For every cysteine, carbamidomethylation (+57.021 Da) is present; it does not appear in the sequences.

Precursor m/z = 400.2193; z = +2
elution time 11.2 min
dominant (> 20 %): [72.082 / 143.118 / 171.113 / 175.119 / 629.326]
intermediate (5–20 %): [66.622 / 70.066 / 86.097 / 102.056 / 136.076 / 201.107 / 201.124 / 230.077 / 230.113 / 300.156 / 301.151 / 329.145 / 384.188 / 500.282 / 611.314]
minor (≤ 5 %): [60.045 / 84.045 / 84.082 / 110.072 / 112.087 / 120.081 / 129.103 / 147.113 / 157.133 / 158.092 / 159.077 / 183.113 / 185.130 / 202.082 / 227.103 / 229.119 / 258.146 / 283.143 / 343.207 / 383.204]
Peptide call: AVEVPER (confidence 0.80); or anything else (confidence 0.20)
Fragment annotation: 70.066: imm. P | 72.082: imm. V | 84.045: imm. E-H2O | 102.056: imm. E | 112.087: imm. R-NH3 | 143.118: a2 | 158.092: y1-NH3 | 171.113: b2 | 175.119: y1 | 201.124: internal VE-CO | 227.103: internal PE | 229.119: internal VE | 300.156: b3 | 383.204: y3-H2O | 384.188: y3-NH3 | 500.282: y4 | 611.314: y5-H2O | 629.326: y5

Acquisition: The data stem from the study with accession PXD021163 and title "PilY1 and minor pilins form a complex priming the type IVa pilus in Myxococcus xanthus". Sample organism: Myxococcus xanthus DK 1622. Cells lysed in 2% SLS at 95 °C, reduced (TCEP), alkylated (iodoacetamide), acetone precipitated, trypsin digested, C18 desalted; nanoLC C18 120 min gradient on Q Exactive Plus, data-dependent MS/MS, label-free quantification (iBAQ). Conditions of this sample: strain: DK1622 derivative. Digestion protease: trypsin.